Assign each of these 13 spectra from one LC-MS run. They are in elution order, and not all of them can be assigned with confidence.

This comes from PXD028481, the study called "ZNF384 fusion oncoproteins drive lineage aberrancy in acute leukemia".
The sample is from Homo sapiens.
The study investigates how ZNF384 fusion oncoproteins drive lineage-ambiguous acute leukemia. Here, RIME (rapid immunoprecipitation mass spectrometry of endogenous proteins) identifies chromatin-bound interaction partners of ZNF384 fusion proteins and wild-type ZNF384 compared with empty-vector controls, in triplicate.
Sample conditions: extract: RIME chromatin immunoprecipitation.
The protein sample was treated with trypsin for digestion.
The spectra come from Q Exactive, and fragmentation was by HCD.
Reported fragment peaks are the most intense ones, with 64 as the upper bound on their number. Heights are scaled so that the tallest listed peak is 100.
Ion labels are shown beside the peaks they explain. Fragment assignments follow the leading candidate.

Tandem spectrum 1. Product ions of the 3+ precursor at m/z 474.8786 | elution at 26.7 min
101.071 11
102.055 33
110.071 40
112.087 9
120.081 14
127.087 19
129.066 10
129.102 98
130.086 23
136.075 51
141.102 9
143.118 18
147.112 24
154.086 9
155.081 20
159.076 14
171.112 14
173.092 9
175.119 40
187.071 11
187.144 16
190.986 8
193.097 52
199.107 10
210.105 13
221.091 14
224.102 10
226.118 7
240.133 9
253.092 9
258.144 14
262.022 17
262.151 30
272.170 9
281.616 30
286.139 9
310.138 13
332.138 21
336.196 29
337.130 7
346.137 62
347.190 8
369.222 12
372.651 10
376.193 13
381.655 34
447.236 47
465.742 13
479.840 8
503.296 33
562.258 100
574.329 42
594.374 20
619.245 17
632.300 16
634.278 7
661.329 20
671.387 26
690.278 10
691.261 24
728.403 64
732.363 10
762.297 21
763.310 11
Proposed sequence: no reliable match

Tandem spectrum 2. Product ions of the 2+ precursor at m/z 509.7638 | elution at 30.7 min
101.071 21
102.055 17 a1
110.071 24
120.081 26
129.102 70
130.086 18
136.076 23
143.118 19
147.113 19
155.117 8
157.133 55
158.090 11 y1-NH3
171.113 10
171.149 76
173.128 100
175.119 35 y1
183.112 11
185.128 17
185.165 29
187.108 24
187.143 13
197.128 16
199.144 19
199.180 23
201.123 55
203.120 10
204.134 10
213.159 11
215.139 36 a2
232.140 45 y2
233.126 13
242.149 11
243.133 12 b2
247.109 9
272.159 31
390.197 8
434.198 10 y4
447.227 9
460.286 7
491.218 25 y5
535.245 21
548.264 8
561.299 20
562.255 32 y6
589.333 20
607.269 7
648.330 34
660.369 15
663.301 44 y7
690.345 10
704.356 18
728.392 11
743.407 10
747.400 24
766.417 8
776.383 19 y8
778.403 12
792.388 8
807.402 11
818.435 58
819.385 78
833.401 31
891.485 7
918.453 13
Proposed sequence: ELLTAGSDGR [near certain]
Calculated mass: 1017.5091 Da | Error: +3.9 ppm | Cleavages seen: 7 of 9 | Order not shown by the fragments: E1-L2, S7-D8

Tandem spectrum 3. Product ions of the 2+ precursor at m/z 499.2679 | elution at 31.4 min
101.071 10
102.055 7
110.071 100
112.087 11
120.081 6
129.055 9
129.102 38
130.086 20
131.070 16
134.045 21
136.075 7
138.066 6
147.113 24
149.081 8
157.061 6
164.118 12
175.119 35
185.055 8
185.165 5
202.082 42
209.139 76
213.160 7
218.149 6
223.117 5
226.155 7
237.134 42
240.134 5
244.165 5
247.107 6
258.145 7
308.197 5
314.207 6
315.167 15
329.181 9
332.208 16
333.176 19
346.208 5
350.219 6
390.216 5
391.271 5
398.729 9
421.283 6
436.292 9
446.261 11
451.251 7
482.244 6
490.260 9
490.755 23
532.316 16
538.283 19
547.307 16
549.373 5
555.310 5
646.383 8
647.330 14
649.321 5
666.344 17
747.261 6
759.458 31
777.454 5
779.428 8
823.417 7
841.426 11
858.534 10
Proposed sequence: no reliable match
Part of the spectrum fits: HVLVTLGEK/2 at m/z 498.30, with y1 147.11, b2 237.13, y3 333.18, b3 350.22, y4 446.26, y5 547.31, y7 759.46, y8 858.53

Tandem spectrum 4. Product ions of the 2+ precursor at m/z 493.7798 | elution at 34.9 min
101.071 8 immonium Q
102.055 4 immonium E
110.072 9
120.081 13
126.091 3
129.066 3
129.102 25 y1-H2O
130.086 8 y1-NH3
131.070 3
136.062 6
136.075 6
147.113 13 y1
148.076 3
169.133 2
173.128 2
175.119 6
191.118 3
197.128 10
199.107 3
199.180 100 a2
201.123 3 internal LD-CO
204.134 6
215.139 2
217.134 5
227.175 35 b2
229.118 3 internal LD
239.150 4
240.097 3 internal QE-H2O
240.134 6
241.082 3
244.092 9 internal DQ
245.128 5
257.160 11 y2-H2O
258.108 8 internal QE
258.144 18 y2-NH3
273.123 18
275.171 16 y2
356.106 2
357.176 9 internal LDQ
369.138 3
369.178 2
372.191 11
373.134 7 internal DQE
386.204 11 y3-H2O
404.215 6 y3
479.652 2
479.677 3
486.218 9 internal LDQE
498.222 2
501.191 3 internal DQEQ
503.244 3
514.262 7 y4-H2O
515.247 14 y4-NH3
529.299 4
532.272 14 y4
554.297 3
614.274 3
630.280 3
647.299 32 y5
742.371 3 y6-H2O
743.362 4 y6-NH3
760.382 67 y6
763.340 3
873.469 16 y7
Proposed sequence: LLLDQEQK [near certain]
Calculated mass: 985.5444 Da | Error: +0.6 ppm | Cleavages seen: 7 of 7 | Order not shown by the fragments: none

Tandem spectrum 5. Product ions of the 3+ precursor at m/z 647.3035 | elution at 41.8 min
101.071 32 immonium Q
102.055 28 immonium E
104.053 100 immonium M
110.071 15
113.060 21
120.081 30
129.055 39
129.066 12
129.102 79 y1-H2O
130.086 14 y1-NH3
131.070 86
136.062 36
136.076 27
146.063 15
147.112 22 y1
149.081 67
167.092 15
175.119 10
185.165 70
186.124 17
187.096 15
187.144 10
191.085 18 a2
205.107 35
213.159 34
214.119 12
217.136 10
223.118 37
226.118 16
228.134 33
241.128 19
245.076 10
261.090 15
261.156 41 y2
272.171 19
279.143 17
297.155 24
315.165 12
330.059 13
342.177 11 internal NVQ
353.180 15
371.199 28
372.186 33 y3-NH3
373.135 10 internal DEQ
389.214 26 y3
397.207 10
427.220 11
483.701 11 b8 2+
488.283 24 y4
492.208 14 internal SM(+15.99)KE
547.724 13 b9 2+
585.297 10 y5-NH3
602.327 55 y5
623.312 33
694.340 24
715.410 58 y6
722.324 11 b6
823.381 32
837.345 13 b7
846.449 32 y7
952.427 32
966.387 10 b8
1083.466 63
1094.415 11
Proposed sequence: MSM(+15.99)KEVDEQMLNVQNK [likely]; or M(+15.99)SMKEVDEQMLNVQNK [long shot]
The peaks do not settle the modification site.

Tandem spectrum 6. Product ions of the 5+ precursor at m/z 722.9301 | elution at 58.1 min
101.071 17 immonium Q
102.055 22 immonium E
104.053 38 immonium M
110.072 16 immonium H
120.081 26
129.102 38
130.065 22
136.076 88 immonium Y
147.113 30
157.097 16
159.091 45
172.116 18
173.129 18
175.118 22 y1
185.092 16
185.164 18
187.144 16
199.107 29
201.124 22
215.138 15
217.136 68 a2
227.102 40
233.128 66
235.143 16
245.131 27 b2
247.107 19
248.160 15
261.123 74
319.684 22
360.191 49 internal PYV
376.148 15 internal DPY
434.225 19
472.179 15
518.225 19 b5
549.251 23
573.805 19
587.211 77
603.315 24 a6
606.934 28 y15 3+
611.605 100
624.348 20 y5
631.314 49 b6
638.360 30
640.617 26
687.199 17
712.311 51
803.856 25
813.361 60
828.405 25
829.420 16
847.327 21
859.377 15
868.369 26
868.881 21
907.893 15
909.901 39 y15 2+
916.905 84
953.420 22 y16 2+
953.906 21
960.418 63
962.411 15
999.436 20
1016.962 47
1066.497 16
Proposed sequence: MLESGLPEM(+15.99)NDPYVLSPEDDDDHQKDGKTYR [toss-up]

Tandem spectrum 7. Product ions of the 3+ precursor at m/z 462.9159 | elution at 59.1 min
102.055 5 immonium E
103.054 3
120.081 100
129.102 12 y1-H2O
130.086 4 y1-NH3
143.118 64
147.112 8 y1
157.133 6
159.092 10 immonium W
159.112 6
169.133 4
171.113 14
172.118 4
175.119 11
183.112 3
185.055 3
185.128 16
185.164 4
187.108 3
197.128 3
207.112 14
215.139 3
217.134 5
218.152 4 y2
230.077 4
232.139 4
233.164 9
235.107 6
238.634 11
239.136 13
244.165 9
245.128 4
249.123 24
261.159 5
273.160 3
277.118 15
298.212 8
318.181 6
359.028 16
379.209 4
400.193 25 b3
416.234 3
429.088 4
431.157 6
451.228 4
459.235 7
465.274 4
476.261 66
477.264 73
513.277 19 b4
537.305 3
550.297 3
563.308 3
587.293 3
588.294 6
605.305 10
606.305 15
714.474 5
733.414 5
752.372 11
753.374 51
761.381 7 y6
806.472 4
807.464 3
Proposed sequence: RQDLIDEWIAK [very likely]
Calculated mass: 1385.7303 Da | Error: -3.2 ppm | Cleavages seen: 5 of 10 | Order not shown by the fragments: R1-D3, D6-I9

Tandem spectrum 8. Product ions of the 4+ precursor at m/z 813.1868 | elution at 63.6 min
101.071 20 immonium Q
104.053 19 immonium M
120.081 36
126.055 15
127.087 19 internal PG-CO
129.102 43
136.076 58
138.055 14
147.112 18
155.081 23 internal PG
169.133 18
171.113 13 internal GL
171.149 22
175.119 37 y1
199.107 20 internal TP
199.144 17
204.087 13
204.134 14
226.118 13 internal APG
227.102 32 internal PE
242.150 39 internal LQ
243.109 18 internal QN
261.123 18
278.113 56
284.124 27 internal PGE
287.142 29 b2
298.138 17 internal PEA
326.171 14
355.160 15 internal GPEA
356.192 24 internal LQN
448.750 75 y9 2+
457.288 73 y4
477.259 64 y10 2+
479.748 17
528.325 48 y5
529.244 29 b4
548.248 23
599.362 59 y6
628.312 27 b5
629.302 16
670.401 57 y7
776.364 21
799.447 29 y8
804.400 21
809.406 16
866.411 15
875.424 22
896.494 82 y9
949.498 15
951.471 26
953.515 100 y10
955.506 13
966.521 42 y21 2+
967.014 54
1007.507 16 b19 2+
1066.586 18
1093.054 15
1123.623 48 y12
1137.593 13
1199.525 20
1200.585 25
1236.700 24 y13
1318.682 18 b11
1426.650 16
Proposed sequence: (+42.01)-MLQNVTPHNKLPGEGNAGLLGLGPEAAAPGKR [very likely]
Calculated mass: 3248.7088 Da | Error: +2.9 ppm | Cleavages seen: 14 of 31 | Order not shown by the fragments: M1-L2, Q3-N4, T6-L11, P12-L19, G21-L22, P29-K31

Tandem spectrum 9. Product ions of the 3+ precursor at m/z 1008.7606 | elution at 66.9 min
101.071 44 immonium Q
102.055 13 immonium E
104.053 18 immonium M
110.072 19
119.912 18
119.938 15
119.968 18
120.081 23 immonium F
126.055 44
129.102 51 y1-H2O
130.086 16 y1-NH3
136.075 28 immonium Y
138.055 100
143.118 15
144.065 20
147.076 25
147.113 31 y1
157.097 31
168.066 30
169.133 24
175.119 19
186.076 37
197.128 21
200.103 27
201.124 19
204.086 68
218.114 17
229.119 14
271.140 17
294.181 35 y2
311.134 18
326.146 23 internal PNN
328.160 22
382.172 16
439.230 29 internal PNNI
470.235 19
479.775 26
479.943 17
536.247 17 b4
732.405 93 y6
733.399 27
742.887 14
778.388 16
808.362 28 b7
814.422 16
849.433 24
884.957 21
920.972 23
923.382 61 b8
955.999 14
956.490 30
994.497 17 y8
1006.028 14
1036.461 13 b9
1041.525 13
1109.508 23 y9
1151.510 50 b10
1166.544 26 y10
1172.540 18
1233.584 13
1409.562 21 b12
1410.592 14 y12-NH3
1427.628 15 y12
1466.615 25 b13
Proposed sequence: TRYDSGQDLDEEGMNM(+15.99)GDFDPNNIFK [very likely]
Calculated mass: 3023.2549 Da | Error: +1.7 ppm | Cleavages seen: 14 of 25 | Order not shown by the fragments: T1-D4, S5-Q7, N15-M16, F19-D20, P21-I24

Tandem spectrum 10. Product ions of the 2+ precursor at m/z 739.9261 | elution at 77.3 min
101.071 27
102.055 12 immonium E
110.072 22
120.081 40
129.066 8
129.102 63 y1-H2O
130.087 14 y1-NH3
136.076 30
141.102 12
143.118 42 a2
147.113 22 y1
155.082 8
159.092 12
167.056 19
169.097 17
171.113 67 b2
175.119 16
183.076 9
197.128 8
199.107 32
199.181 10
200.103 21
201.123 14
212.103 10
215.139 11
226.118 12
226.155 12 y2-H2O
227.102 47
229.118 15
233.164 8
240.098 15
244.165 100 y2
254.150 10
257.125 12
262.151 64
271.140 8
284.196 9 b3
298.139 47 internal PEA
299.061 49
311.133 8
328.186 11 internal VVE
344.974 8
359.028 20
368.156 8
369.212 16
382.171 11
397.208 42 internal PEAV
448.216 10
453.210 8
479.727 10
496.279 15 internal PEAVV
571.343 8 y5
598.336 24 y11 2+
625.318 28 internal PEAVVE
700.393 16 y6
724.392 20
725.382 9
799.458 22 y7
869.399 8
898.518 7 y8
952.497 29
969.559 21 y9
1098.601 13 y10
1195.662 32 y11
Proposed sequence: AVIPEAVVEVLDPK [near certain]
Calculated mass: 1477.8392 Da | Error: -1.0 ppm | Cleavages seen: 10 of 13 | Order not shown by the fragments: A1-V2, V10-D12

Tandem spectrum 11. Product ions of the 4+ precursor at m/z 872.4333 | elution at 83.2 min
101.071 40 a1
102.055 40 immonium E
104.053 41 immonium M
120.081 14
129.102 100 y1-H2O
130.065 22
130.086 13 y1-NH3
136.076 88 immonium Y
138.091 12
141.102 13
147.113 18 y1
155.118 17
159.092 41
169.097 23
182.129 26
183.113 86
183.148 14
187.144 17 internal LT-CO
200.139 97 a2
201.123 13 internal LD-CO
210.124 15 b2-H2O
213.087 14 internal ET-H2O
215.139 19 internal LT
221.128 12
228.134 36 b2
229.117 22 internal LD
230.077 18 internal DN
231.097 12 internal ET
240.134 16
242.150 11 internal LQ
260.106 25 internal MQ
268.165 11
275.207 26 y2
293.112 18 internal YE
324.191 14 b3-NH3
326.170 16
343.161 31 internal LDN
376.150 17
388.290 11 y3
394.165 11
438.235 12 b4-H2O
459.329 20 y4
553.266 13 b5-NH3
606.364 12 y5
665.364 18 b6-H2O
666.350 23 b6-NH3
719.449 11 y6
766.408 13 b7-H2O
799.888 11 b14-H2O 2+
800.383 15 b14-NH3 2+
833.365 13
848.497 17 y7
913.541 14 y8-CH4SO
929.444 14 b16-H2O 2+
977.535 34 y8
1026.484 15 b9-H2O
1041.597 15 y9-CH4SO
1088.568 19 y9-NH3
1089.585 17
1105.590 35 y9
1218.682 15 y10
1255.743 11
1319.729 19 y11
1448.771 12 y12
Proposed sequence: QVLDNLTMEKSDLEMQYETLQEELM(+15.99)ALKK [very likely]
Calculated mass: 3485.6980 Da | Error: +1.8 ppm | Cleavages seen: 13 of 28 | Order not shown by the fragments: Q1-V2, L3-Y17

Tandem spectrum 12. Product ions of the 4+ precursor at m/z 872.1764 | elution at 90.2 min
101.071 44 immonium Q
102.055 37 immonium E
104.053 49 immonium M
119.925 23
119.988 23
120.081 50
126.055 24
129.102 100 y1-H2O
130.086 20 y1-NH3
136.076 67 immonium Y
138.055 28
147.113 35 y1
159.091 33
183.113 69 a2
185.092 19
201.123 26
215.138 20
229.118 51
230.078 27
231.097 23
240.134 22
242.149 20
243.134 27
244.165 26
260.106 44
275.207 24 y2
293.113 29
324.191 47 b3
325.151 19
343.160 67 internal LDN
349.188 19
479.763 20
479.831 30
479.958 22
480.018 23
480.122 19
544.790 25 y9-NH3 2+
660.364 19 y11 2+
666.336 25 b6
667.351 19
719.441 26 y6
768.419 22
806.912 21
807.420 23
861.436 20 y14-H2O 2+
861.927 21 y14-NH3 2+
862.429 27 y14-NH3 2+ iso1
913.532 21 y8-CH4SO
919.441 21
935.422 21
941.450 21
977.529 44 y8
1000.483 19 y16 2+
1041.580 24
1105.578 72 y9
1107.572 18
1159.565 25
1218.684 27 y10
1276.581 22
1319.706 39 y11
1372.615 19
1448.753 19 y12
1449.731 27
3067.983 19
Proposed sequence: (-17.03)-QVLDNLTM(+15.99)EKSDLEMQYETLQEELM(+15.99)ALKK [very likely]; or (-17.03)-QVLDNLTMEKSDLEM(+15.99)QYETLQEELM(+15.99)ALKK [long shot]
The peaks do not settle the modification site.
Calculated mass: 3484.6663 Da | Error: +2.9 ppm | Cleavages seen: 11 of 28 | Order not shown by the fragments: Q1-L3, D4-L6, T7-L13, E14-Y17, L24-L27

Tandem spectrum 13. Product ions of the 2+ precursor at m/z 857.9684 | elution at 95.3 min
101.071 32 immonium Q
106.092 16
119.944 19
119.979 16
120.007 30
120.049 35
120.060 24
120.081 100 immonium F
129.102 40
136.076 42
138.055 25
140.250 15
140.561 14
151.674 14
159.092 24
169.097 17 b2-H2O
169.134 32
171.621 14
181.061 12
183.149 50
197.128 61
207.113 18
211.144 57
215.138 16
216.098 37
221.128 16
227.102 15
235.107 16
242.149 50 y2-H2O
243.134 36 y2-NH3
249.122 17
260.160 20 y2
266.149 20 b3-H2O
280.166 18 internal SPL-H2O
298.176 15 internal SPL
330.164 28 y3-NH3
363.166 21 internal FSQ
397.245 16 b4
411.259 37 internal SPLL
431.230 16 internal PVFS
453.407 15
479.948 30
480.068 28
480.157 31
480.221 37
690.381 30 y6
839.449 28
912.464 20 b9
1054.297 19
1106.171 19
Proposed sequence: VSPLLSEGELPVFSQL [very likely]
Calculated mass: 1713.9189 Da | Error: +1.9 ppm | Cleavages seen: 4 of 15 | Order not shown by the fragments: V1-L4, L5-E9, P11-S14, Q15-L16